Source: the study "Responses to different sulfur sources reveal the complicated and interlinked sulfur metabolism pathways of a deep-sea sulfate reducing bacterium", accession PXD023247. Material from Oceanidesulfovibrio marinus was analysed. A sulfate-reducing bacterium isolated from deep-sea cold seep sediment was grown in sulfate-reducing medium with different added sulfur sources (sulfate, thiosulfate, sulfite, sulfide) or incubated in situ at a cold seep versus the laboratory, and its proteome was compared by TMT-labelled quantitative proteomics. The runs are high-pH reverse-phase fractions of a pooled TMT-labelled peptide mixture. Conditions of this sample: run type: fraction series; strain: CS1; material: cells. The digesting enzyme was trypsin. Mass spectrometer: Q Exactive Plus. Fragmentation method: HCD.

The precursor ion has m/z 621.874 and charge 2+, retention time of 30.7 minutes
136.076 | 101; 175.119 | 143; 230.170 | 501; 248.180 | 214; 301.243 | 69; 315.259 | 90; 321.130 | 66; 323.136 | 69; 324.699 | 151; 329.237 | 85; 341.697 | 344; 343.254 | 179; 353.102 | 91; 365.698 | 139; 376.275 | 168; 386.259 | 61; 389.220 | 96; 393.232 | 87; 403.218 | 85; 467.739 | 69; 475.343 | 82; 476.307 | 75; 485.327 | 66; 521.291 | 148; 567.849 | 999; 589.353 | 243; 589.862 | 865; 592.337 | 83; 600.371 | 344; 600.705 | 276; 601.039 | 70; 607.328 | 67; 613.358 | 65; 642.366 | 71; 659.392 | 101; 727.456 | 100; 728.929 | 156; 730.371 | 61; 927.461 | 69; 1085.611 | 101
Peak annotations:
| m/z | ion |
|---|---|
| 175.119 | y1 |
| 230.170 | tag ion |
| 386.259 | b2 |
| 485.327 | b3 |
| 613.358 | precursor-17(2+) |
| 727.456 | b5 |
ID: [TMT6plex]-GVVLEINNR
Match probability: 0.90
Modifications: a TMT 6/10/11-plex tag on the N-terminus; Precursor neutral mass: 1241.733 Da; Stretches of unproven order: G1-V2, L4-E5, I6-N8